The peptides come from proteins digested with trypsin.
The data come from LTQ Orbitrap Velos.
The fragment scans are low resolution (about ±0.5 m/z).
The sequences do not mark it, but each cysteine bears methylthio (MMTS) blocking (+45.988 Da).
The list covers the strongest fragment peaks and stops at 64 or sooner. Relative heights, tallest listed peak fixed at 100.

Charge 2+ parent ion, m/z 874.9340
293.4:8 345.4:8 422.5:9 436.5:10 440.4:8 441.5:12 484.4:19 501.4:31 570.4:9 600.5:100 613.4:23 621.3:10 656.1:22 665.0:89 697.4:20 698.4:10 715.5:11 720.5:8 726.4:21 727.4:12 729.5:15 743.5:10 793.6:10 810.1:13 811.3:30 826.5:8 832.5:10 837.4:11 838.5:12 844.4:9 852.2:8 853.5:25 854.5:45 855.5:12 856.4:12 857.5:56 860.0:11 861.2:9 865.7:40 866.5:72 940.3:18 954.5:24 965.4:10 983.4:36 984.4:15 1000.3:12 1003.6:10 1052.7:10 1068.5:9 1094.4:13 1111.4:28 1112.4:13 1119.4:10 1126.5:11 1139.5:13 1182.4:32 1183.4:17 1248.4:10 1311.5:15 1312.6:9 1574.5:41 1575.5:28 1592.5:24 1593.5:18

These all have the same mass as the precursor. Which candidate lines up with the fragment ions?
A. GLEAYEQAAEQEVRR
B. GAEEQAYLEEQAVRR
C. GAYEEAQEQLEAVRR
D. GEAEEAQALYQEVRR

C

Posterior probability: 0.99
Peak identities: 600.5 (y10++), 665.0 (y11++), 854.5 (y7-NH3+), 1574.5 (b14+), 865.7 (prec-H2O++), 501.4 (y4+), 1575.5 (b14+ isotope), 853.5 (y7-H2O+), 613.4 (y5-NH3+), 726.4 (y6-NH3+), 484.4 (y4-NH3+), 729.5 (y12++), 1000.3 (y8+), 855.5 (y7-NH3+ isotope), 727.4 (y6-NH3+ isotope), 1119.4 (b10+), 621.3 (b6+), 436.5 (y7++), 1248.4 (b11+), 743.5 (y6+)